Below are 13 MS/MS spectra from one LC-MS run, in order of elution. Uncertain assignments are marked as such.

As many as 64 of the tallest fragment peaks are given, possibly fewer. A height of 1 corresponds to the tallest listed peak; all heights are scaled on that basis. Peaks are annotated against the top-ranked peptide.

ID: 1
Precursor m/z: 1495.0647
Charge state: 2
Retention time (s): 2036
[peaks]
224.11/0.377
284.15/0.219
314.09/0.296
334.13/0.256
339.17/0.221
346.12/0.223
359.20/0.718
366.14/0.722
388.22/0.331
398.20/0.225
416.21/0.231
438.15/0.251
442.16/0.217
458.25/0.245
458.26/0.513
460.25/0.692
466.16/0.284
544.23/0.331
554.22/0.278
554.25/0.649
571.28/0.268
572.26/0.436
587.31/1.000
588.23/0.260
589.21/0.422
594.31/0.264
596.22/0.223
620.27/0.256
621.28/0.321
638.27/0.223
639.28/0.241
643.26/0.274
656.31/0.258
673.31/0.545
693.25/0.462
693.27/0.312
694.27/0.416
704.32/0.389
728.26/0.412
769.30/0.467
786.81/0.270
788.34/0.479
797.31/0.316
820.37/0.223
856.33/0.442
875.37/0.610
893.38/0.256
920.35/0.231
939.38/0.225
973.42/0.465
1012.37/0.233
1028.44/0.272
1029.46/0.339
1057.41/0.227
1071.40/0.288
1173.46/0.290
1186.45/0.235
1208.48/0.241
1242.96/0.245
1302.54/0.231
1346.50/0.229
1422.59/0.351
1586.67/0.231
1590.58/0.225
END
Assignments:
mz,ion
359.20,y_3
388.22,a_4
398.20,b_4-18
416.21,b_4
572.26,b_6-18
587.31,y_5
673.31,b_7-18
788.34,b_8-18
875.37,b_9-18
893.38,b_9
973.42,y_9-98
1071.40,y_9
1590.58,y_14-98
Candidates: {"SISQSSTDSYSSAAS[Phospho]YTDSS[Phospho]DDEVSPR": 0.35, "SISQSSTDSYSSAAS[Phospho]YTDS[Phospho]SDDEVSPR": 0.15, "SISQSSTDSYSSAASY[Phospho]TDSS[Phospho]DDEVSPR": 0.15, "SISQSSTDSYSSAASYT[Phospho]DSS[Phospho]DDEVSPR": 0.05}

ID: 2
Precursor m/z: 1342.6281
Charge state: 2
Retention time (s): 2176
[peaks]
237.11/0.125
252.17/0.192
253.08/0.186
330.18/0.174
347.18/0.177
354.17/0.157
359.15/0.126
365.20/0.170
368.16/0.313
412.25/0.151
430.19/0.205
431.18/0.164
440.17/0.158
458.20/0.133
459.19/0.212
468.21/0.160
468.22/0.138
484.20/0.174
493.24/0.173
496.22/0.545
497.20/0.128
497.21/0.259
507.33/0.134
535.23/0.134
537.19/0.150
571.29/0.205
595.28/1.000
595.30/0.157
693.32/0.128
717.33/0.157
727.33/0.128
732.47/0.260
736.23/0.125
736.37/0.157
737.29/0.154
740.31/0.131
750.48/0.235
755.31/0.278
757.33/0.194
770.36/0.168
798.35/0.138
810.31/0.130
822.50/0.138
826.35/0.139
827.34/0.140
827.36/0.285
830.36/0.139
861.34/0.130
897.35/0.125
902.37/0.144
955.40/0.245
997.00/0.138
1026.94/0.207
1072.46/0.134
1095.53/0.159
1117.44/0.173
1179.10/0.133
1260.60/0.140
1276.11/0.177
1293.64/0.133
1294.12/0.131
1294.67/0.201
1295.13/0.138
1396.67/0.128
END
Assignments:
mz,ion
368.16,b_3
412.25,y_4
496.22,b_4
507.33,int PLKPA
595.28,b_5
750.48,y_7
826.35,b_16-17^2
1293.64,p-98^2
Candidates: {"TEHQVPSSVSSPDDAMVS[Phospho]PLKPAPK": 0.25, "TEHQVPSSVSS[Phospho]PDDAMVSPLKPAPK": 0.10, "TEHQVPS[Phospho]SVSSPDDAMVSPLKPAPK": 0.10, "TEHQVPSS[Phospho]VSSPDDAMVSPLKPAPK": 0.05}

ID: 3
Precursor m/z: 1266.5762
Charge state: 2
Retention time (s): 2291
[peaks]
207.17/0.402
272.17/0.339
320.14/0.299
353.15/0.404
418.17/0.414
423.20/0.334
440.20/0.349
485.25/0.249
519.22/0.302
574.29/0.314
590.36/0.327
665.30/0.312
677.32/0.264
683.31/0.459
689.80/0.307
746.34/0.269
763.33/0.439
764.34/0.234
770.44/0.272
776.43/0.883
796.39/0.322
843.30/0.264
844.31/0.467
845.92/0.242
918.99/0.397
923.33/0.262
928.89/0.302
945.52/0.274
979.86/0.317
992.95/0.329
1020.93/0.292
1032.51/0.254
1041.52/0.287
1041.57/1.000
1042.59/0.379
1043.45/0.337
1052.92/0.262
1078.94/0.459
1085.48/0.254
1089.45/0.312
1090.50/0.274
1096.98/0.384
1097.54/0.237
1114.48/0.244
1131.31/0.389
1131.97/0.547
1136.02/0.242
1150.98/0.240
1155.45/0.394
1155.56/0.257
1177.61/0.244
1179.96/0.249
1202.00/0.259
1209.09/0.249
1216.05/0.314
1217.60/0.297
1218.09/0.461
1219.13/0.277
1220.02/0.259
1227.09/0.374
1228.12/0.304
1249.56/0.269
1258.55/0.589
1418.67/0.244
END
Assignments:
mz,ion
353.15,b_3
418.17,int WGSS
590.36,y_6
763.33,b_7
776.43,y_7
1041.52,y_20-98^2
1041.57,y_10
1078.94,b_20-17^2
1090.50,y_20^2
1217.60,p-98^2
Candidates: {"HSQPSPEPHS[Phospho]PTEPPAWGSSIVK": 0.55}

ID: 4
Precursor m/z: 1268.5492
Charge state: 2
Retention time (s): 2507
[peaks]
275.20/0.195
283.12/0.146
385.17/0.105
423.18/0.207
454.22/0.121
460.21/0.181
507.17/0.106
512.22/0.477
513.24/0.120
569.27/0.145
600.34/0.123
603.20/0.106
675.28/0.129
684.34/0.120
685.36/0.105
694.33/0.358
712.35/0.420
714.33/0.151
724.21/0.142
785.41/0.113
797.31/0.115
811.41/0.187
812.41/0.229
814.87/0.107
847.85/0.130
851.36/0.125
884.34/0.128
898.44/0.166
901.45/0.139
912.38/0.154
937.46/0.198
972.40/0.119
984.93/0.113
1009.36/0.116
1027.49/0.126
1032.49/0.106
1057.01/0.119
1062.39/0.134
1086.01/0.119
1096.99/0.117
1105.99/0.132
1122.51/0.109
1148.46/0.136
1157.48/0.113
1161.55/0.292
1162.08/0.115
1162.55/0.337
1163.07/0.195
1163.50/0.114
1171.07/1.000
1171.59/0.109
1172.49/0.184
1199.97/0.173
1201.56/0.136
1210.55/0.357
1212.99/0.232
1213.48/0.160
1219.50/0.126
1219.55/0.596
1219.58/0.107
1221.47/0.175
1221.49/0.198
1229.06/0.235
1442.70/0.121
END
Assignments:
mz,ion
275.20,y_2
512.22,b_5
684.34,a_7
694.33,b_7-18
712.35,b_7
811.41,b_8
898.44,b_9
937.46,b_10-18
1122.51,y_22-98^2
1219.55,p-98^2
Candidates: {"HGSMVSLVSGAS[Phospho]GYSATSTSS[Phospho]FKK": 0.10, "HGSMVSLVSGAS[Phospho]GYSATSTS[Phospho]SFKK": 0.10, "HGSMVSLVSGASGYS[Phospho]ATSTSS[Phospho]FKK": 0.10, "HGSMVSLVSGASGYS[Phospho]ATSTS[Phospho]SFKK": 0.05}

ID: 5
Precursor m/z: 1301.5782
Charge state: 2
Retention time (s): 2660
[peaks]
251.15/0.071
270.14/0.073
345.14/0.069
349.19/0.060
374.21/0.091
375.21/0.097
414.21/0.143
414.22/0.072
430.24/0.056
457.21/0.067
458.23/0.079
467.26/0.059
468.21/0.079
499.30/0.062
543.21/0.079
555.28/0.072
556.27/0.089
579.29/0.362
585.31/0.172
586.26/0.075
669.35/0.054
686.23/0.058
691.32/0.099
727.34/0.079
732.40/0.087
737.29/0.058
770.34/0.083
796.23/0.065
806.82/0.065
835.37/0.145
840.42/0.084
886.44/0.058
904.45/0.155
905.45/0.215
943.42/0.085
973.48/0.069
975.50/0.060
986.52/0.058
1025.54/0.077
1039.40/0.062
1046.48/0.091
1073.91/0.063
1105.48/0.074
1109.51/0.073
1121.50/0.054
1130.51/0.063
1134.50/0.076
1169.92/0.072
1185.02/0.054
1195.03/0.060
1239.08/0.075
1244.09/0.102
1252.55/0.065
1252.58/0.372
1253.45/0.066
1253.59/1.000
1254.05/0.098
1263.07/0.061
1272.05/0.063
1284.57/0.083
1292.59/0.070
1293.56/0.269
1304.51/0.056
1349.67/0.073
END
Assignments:
mz,ion
345.14,b_3
349.19,y_3
430.24,y_4-18
457.21,int PLDM
555.28,b_5
579.29,y_5
691.32,y_12^2
770.34,y_14^2
886.44,y_8-18
904.45,y_8
973.48,y_9-98
1134.50,b_10
1185.02,y_21-18^2
1252.58,p-98^2
1292.59,p-18^2
Candidates: {"SQEPIYSEEASGPRS[Phospho]PLDMVSSR": 0.90}
Chemical formula: C105H169N30O43PS
Precursor error: +0.0 ppm
From protein: KICSTOR complex protein SZT2 (SZT2, Q5T011)

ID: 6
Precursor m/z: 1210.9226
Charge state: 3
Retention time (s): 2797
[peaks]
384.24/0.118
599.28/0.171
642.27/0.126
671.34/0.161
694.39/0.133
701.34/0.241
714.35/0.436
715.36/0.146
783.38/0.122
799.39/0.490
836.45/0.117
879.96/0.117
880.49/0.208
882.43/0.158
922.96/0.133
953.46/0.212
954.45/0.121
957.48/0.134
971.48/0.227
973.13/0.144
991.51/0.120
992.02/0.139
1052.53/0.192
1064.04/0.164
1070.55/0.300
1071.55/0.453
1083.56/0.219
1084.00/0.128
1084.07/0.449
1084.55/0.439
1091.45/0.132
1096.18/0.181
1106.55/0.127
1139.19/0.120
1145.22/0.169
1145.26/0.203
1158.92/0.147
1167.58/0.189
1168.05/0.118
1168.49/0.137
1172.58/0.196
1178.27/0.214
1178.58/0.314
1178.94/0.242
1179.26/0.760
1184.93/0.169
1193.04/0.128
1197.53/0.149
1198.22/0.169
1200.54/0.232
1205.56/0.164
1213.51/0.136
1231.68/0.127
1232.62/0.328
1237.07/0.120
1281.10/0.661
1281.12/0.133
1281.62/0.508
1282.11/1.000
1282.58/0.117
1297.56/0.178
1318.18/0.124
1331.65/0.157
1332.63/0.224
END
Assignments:
mz,ion
694.39,y_13^2
714.35,y_7
799.39,b_7
882.43,b_8-18
953.46,b_9-18
954.45,b_9-17
971.48,b_9
991.51,y_19^2
1052.53,b_10-18
1070.55,b_10
1083.56,y_21^2
1084.07,y_21^2 isotope
1167.58,b_11
1178.27,p-98^3
1200.54,b_22^2
1231.68,y_12
1281.10,y_24^2
1281.62,b_12-17
1297.56,b_24^2
Candidates: {"SLQQQDVTAVPMS[Phospho]PSSHSPEGRPPPLLPGGPVC[Carbamidomethyl]K": 0.85}
Chemical formula: C153H249N44O52PS2
Precursor error: +2.4 ppm
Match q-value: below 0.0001
From protein: Polyamine deacetylase HDAC10 (HDAC10, Q969S8)

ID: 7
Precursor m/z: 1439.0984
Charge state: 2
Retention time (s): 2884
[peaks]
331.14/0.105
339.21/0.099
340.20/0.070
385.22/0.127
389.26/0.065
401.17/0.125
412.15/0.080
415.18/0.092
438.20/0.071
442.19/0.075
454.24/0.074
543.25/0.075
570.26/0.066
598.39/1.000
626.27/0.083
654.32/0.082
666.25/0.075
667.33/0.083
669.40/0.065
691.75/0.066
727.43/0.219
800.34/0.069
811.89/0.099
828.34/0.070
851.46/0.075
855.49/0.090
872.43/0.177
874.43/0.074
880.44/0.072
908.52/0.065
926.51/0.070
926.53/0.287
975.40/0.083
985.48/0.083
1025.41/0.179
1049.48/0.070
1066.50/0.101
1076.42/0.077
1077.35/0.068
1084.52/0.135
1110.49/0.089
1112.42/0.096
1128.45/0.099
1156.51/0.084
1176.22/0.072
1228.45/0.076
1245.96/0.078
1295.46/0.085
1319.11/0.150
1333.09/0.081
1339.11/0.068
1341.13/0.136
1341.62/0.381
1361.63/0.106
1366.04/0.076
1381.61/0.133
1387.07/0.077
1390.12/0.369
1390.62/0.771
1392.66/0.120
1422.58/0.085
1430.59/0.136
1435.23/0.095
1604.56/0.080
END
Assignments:
mz,ion
385.22,b_3
454.24,b_4-98
598.39,y_5
691.75,b_12-98^2
727.43,y_6
855.49,y_7
908.52,y_8-18
926.53,y_8
1295.46,b_11-98
1366.04,b_24^2
1381.61,y_24^2
1390.12,p-98^2
1390.62,p-98^2 isotope
1430.59,p-17^2
Candidates: {"DIRS[Phospho]DVEES[Phospho]DSSEEAAAAQEPLQLK": 0.30, "DIRSDVEES[Phospho]DS[Phospho]SEEAAAAQEPLQLK": 0.20, "DIRS[Phospho]DVEESDS[Phospho]SEEAAAAQEPLQLK": 0.15, "DIRSDVEES[Phospho]DSS[Phospho]EEAAAAQEPLQLK": 0.10}

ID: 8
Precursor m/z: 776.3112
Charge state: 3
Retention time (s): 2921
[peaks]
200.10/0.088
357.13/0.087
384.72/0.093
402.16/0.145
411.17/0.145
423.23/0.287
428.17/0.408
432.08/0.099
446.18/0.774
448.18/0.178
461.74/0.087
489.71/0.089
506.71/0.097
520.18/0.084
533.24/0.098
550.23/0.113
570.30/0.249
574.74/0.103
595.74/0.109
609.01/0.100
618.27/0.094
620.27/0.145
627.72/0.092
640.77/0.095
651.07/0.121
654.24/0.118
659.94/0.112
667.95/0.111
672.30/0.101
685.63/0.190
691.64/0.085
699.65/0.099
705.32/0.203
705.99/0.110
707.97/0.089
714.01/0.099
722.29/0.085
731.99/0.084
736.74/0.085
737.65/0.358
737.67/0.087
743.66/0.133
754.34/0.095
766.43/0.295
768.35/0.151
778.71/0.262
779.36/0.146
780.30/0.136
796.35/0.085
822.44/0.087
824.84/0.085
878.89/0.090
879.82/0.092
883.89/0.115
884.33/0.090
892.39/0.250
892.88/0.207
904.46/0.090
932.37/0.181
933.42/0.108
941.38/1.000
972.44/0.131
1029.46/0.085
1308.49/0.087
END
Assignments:
mz,ion
423.23,y_3
428.17,b_5-18
446.18,b_5
461.74,y_8-98^2
570.30,y_4
743.66,p-98^3
766.43,y_6
768.35,b_8
780.30,y_13^2
884.33,y_15-17^2
892.39,y_16-98^2
932.37,y_16-18^2
933.42,y_7
941.38,y_16^2
Candidates: {"GTEASPPQNNS[Phospho]GSSS[Phospho]PVFTFR": 0.45, "GTEASPPQNNSGS[Phospho]SS[Phospho]PVFTFR": 0.30, "GTEASPPQNNSGSS[Phospho]S[Phospho]PVFTFR": 0.10}
From protein: Calmodulin-regulated spectrin-associated protein 3 (CAMSAP3, Q9P1Y5)

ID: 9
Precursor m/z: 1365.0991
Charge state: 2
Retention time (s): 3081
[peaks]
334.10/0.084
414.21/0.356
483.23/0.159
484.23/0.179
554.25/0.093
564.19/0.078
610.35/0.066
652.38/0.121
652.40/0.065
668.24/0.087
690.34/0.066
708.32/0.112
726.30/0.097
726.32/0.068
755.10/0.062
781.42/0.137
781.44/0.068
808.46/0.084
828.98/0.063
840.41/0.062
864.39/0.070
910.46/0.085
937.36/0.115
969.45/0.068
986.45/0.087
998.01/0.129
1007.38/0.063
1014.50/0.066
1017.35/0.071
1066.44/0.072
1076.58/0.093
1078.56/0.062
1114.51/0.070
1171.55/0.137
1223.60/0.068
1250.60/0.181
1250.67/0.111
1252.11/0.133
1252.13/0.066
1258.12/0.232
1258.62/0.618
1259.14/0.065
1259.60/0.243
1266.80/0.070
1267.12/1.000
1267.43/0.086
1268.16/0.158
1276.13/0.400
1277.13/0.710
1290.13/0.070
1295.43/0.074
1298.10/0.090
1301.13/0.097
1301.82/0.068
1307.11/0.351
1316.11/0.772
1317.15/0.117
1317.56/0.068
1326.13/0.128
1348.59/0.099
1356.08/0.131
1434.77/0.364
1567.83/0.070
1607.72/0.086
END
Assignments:
mz,ion
414.21,b_3
483.23,b_4-98
564.19,b_4-17
652.40,y_6
668.24,b_5
781.44,y_7
910.46,y_8
937.36,b_8-98
1017.35,b_8-18
1076.58,y_10-18
1250.67,y_12
1295.43,b_10
1316.11,p-98^2
1356.08,p-18^2
1434.77,y_14
Candidates: {"RQES[Phospho]SS[Phospho]SLEMPSGVALEEGAHVLR": 0.35, "RQES[Phospho]S[Phospho]SSLEMPSGVALEEGAHVLR": 0.15, "RQES[Phospho]SSS[Phospho]LEMPSGVALEEGAHVLR": 0.15, "RQESS[Phospho]S[Phospho]SLEMPSGVALEEGAHVLR": 0.15}

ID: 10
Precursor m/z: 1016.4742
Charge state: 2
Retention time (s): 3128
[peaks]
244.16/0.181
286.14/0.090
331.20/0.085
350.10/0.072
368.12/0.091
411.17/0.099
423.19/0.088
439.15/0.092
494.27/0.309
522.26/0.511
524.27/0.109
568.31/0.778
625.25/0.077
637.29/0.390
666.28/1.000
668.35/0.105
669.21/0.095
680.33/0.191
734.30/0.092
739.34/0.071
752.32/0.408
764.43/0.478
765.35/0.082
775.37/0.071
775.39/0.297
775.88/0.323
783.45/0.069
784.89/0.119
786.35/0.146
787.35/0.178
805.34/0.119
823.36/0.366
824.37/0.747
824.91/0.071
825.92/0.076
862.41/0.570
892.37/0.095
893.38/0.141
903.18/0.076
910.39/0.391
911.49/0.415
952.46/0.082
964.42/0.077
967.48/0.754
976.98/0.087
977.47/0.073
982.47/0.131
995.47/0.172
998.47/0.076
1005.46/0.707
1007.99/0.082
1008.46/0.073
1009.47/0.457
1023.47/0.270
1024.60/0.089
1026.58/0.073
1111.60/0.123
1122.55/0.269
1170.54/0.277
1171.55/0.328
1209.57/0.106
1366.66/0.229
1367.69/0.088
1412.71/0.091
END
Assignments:
mz,ion
244.16,y_2
286.14,b_3
368.12,int HDD
439.15,int HDDA
494.27,a_5
522.26,b_5
568.31,y_6-98
637.29,b_6
666.28,y_6
734.30,b_7-18
752.32,b_7
764.43,y_8-98
765.35,y_7
775.39,y_15-98^2
775.88,b_15^2
805.34,b_8-18
823.36,b_8
824.37,y_15^2
824.91,y_16-98^2
862.41,y_8
892.37,b_9-18
910.39,b_9
911.49,y_9-98
967.48,p-98^2
995.47,a_10
1005.46,b_10-18
1009.47,y_9
1023.47,b_10
1111.60,y_11-98
1122.55,y_10
1170.54,b_11
1171.55,b_11 isotope
1209.57,y_11
1366.66,b_13
1412.71,y_14-98
Candidates: {"GDLVHDDASIFPVPSAS[Phospho]PK": 0.65, "GDLVHDDASIFPVPS[Phospho]ASPK": 0.35}
From protein: Fer-1-like protein 6 (FER1L6, Q2WGJ9)

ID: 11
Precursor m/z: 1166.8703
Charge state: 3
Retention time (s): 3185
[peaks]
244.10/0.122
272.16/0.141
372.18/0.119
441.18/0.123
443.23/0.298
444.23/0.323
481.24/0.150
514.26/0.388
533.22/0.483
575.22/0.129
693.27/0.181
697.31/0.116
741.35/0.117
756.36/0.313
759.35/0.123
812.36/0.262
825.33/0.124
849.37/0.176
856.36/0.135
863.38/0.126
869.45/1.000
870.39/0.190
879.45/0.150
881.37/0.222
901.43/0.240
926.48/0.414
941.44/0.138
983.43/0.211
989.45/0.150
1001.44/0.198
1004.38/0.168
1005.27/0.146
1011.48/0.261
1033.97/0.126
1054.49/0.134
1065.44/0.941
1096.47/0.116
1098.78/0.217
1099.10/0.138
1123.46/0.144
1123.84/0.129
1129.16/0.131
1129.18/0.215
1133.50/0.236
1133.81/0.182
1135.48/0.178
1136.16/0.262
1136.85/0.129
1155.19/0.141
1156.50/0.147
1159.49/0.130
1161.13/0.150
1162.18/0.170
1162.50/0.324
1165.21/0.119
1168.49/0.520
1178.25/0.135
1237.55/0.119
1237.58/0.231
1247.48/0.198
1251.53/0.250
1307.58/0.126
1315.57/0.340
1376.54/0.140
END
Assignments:
mz,ion
441.18,y_7^2
443.23,b_4
514.26,b_5
533.22,y_9^2
756.36,b_7
812.36,y_15^2
869.45,b_8
881.37,y_7
926.48,b_9
983.43,y_19^2
1001.44,y_9-64
1033.97,y_20^2
1065.44,y_9
1159.49,y_23^2
1315.57,y_27^2
Candidates: {"[Gln->pyro-Glu]-QFIAAQNLGPASGHGTPASSPSSSSLPSPM[Oxidation]S[Phospho]PTPR": 0.75, "[Gln->pyro-Glu]-QFIAAQNLGPASGHGTPASSPSSSSLPSPM[Oxidation]SPT[Phospho]PR": 0.10, "[Gln->pyro-Glu]-QFIAAQNLGPASGHGTPASSPSSSSLPS[Phospho]PM[Oxidation]SPTPR": 0.05}
From protein: Palladin (PALLD, Q8WX93)

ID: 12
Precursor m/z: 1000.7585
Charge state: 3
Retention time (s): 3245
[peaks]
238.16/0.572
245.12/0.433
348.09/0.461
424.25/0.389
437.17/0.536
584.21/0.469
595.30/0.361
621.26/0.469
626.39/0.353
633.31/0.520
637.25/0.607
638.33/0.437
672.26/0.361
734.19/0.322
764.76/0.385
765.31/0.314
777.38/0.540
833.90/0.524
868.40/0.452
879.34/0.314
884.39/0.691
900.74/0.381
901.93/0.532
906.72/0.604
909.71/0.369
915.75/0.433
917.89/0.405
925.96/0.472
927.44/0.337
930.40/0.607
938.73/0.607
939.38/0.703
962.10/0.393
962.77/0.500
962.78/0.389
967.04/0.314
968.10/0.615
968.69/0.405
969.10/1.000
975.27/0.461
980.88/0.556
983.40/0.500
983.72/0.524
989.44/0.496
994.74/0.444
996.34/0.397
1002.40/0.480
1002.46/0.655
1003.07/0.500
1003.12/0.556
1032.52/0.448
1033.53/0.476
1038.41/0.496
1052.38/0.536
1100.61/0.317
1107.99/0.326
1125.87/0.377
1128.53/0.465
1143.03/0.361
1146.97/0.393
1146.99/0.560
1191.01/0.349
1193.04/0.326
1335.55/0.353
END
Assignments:
mz,ion
621.26,b_6
633.31,y_11^2
765.31,b_8
833.90,y_16^2
925.96,y_18^2
938.73,y_27^3
968.10,p-98^3
983.40,b_10
994.74,p-18^3
1146.99,y_22^2
Candidates: {"VSS[Phospho]PVASGMSS[Phospho]PSGGSTVSFSHTLPDFSK": 0.35, "VSS[Phospho]PVASGMS[Phospho]SPSGGSTVSFSHTLPDFSK": 0.15, "VS[Phospho]SPVASGMSS[Phospho]PSGGSTVSFSHTLPDFSK": 0.10, "VSSPVAS[Phospho]GMSS[Phospho]PSGGSTVSFSHTLPDFSK": 0.05}

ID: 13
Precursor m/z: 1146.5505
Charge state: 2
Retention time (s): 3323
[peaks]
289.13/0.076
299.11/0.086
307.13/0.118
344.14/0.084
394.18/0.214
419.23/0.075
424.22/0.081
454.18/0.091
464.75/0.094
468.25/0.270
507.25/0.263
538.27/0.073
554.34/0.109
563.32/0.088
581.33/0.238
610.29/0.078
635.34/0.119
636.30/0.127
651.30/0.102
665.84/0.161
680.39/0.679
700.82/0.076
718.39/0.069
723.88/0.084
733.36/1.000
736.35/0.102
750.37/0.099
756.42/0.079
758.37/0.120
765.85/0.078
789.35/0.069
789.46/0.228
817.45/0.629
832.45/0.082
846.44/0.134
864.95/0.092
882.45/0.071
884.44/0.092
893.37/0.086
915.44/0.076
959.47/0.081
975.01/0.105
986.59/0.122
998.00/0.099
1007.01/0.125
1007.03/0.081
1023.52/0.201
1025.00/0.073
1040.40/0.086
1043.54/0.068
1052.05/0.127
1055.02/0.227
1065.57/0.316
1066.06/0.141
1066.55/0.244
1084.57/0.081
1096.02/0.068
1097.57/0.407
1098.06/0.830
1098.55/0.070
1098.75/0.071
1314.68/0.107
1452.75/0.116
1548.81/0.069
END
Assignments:
mz,ion
394.18,y_3
468.25,b_5-98
507.25,y_4
581.33,b_6-98
636.30,y_5
680.39,b_7-98
733.36,y_6
817.45,b_8-98
846.44,y_7
884.44,b_16-18^2
915.44,b_8
998.00,y_18-17^2
1097.57,p-98^2
1098.06,p-98^2 isotope
Candidates: {"LS[Phospho]PTSLVHPVM[Oxidation]STLPELSC[Carbamidomethyl]K": 0.50, "LSPTS[Phospho]LVHPVM[Oxidation]STLPELSC[Carbamidomethyl]K": 0.30, "LSPT[Phospho]SLVHPVM[Oxidation]STLPELSC[Carbamidomethyl]K": 0.10}
From protein: LIM domain-containing protein 1 (LIMD1, Q9UGP4)

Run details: Source organism: Homo sapiens. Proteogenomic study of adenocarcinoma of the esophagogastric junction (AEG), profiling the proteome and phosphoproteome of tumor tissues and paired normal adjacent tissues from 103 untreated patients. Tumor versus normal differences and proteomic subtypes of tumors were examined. Proteins were proteolysed with trypsin. What were the spectra measured on? autoflex.